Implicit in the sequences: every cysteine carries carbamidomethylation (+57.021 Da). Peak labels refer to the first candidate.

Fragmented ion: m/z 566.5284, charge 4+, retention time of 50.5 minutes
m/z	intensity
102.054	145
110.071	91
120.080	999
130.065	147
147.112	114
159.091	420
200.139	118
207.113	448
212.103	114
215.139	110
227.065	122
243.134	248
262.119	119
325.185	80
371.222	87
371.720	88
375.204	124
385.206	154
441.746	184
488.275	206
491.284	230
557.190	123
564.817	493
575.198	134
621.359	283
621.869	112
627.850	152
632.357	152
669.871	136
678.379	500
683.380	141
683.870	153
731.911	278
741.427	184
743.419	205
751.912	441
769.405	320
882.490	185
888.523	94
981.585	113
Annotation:
y1: 147.112
y6: 769.405
y6++: 385.206
y7: 882.490
y7++: 441.746
y8++: 491.284
y9++: 564.817
y10++: 621.359
y11++: 678.379
y12++: 751.912
b5: 575.198
y11-NH3++: 669.871
b2-H2O: 227.065
b5-H2O: 557.190
a1: 102.054
int FN: 262.119
int FNL: 375.204
imm H: 110.071
imm F: 120.080
imm W: 159.091
Candidates, best first:
#1 EDENSWFNLFVIHQNRSK, confident, 99%
Monoisotopic mass: 2262.0818 Da
Mass error: +1.2 ppm
Matched intensity: 62%
Bonds covered: 9 of 17
Taxon: Homo sapiens
Observed mass: 2262.084 Da

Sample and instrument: The sample analysed here came from Homo sapiens. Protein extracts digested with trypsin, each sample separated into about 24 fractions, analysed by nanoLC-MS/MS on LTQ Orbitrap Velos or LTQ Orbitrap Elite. Digestion of the proteins employed trypsin. Peptide fragmentation: HCD.